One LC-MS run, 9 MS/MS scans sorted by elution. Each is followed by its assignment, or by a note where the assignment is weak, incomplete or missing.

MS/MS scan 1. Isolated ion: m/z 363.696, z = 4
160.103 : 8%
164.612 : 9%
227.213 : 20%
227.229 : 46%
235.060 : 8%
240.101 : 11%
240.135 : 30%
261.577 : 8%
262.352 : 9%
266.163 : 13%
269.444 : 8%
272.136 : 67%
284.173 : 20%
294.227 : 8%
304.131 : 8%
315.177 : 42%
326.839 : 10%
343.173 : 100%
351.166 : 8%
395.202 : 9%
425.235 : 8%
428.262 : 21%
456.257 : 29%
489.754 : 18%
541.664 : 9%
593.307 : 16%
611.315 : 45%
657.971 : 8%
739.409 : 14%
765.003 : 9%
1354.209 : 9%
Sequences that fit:
  RDALEQKPTEHK	98%
Formula: C61H102N20O21
Residues the ladder does not order: R1-D2, E5-Q6, P8-E10, H11-K12
Assignments: 266.16 y2-H2O+, 272.14 b2+, 284.17 y2+, 315.18 a3+, 343.17 b3+, 395.20 y3-H2O+, 425.24 y7-H2O++, 428.26 a4+, 456.26 b4+, 489.75 y8-H2O++, 593.31 y5-H2O+, 611.32 y5+, 739.41 y6+

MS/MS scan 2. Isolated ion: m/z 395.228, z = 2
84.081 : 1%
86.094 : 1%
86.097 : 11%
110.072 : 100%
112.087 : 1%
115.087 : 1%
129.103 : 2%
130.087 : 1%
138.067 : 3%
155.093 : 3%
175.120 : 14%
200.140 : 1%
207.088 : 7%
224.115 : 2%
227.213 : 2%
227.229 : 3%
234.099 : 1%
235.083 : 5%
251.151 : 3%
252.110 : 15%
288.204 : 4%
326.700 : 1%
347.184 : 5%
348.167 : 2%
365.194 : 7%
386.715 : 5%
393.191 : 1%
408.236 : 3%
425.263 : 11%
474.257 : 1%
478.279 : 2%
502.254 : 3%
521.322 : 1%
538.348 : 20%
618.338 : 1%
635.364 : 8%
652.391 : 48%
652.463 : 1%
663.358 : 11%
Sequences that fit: no reliable match

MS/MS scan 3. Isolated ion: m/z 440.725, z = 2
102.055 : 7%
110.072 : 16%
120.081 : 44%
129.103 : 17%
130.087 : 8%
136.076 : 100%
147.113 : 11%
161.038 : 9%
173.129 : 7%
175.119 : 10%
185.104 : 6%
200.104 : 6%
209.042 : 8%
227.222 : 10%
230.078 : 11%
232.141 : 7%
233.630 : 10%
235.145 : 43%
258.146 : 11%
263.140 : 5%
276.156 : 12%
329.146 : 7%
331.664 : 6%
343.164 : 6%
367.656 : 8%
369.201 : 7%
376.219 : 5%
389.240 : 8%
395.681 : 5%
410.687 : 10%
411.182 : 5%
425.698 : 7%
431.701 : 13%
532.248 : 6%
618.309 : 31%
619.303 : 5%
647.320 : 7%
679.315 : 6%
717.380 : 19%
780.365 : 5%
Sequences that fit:
  YVNDIEK	85%
  something else	15%
Formula: C39H61N9O14
Residues the ladder does not order: N3-D4
Assignments: 102.06 immonium E, 129.10 y1-H2O+, 130.09 y1-NH3+, 136.08 immonium Y, 147.11 y1+, 230.08 internal-ND, 235.15 a2+, 258.15 y2-H2O+, 263.14 b2+, 276.16 y2+, 329.15 internal-VND, 343.16 internal-NDI, 389.24 y3+, 618.31 y5+, 717.38 y6+

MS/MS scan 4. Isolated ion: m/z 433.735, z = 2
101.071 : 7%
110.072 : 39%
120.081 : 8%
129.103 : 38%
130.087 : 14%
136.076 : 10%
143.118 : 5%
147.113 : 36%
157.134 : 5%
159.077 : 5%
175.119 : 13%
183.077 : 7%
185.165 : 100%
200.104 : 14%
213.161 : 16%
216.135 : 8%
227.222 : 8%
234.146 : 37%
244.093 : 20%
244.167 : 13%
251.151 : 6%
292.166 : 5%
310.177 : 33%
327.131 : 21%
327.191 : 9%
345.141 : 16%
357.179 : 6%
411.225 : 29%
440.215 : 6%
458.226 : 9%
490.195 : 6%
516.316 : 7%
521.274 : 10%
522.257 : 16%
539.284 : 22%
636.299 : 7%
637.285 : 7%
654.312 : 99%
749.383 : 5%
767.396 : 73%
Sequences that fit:
  VLDQTYK	99%
Formula: C39H63N9O13
Residues the ladder does not order: none
Assignments: 101.07 immonium Q, 129.10 y1-H2O+, 130.09 y1-NH3+, 136.08 immonium Y, 147.11 y1+, 185.17 a2+, 213.16 b2+, 244.09 internal-DQ, 292.17 y2-H2O+, 310.18 y2+, 327.13 internal-DQT-H2O, 345.14 internal-DQT, 357.18 internal-LDQ, 411.23 y3+, 458.23 internal-LDQT, 521.27 y4-H2O+, 522.26 y4-NH3+, 539.28 y4+, 636.30 y5-H2O+, 637.29 y5-NH3+, 654.31 y5+, 749.38 y6-H2O+, 767.40 y6+

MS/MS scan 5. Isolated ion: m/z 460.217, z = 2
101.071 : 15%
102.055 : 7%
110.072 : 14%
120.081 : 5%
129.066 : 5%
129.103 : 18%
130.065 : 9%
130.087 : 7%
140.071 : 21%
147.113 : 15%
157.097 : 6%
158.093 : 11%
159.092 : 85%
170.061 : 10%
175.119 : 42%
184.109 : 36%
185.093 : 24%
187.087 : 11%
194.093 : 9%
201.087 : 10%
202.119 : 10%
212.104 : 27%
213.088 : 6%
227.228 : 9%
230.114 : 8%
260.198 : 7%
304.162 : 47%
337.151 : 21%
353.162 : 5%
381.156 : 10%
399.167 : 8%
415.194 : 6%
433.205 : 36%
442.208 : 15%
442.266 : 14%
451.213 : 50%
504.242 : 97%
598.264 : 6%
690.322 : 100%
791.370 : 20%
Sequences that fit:
  QTWAEER	99%
Formula: C39H58N12O14
Residues the ladder does not order: none
Assignments: 101.07 a1+, 102.06 immonium E, 158.09 y1-NH3+, 159.09 immonium W, 175.12 y1+, 201.09 internal-AE, 202.12 a2+, 212.10 b2-H2O+, 213.09 b2-NH3+, 230.11 b2+, 304.16 y2+, 337.15 y5-NH3++, 399.17 b3-NH3+, 415.19 y3-H2O+, 433.21 y3+, 451.21 p-H2O++, 504.24 y4+, 598.26 b5-H2O+, 690.32 y5+, 791.37 y6+

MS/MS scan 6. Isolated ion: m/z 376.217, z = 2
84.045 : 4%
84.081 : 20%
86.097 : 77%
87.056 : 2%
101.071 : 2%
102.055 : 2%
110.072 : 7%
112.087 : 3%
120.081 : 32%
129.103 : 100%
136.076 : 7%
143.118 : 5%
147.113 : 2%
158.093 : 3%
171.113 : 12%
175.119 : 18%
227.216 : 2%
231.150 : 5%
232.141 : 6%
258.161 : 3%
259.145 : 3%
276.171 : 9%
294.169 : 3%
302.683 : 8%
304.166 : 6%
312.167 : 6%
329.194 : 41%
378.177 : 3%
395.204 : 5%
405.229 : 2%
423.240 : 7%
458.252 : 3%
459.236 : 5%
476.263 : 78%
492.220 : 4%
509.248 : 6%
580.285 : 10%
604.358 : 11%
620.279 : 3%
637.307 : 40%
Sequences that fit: no confident match

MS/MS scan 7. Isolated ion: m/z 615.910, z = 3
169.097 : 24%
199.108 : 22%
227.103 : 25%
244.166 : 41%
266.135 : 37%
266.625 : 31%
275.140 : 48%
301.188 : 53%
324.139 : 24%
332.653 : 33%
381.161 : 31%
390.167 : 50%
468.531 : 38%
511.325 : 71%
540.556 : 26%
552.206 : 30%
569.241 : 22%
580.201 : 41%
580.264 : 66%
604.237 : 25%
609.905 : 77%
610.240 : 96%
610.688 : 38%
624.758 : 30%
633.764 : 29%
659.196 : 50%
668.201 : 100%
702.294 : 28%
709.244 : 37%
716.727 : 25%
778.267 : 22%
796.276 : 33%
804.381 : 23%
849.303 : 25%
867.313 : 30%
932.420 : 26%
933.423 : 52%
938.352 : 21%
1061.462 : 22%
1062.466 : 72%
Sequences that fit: unidentified

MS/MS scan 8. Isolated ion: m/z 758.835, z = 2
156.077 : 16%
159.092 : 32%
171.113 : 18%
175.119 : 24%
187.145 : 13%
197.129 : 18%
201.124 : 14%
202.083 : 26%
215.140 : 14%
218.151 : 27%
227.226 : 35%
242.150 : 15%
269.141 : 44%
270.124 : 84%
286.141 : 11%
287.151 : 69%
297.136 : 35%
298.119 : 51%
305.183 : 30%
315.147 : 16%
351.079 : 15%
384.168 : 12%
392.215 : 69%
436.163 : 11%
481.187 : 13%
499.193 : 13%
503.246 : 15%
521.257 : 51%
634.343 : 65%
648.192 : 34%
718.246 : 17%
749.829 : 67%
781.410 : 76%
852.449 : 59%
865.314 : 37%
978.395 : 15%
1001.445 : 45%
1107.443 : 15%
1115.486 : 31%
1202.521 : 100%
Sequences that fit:
  QWSNC[+45.9877]AFLESSAK	90%
Assignments: 159.09 immonium W, 201.12 y2-NH3+, 202.08 internal-SN, 218.15 y2+, 287.15 a2+, 297.14 b2-H2O+, 298.12 b2-NH3+, 305.18 y3+, 315.15 b2+, 351.08 internal-SNC[+45.9877], 384.17 b3-H2O+, 392.22 y4+, 499.19 b4-NH3+, 503.25 y5-H2O+, 521.26 y5+, 634.34 y6+, 648.19 b5-NH3+, 718.25 b6-H2O+, 749.83 p-H2O++, 781.41 y7+, 852.45 y8+, 865.31 b7-H2O+, 978.40 b8-H2O+, 1001.45 y9+, 1107.44 b9-H2O+, 1115.49 y10+, 1202.52 y11+

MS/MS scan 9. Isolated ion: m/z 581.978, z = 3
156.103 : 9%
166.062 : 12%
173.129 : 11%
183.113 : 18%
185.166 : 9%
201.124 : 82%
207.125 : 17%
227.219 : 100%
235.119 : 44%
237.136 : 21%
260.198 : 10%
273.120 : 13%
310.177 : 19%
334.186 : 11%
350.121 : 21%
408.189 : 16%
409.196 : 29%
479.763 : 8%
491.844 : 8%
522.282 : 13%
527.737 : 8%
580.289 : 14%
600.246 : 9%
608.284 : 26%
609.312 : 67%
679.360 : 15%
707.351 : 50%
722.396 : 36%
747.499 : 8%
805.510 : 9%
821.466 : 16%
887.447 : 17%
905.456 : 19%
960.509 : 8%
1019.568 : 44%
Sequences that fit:
  EVYPHVPTVISIC[+45.9877]LK	90%
Assignments: 201.12 a2+, 207.13 internal-PH-CO, 235.12 internal-PH, 237.14 internal-HV, 260.20 y2+, 334.19 internal-PHV, 350.12 internal-SIC[+45.9877], 409.20 y3+, 522.28 y4+, 608.28 b5-H2O+, 609.31 y5+, 707.35 b6-H2O+, 722.40 y6+, 821.47 y7+, 905.46 b8-H2O+, 1019.57 y9+

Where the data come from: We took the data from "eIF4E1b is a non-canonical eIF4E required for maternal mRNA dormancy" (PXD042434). The specimen is from Danio rerio. The peptides come from proteins digested with trypsin. Fragmentation by HCD.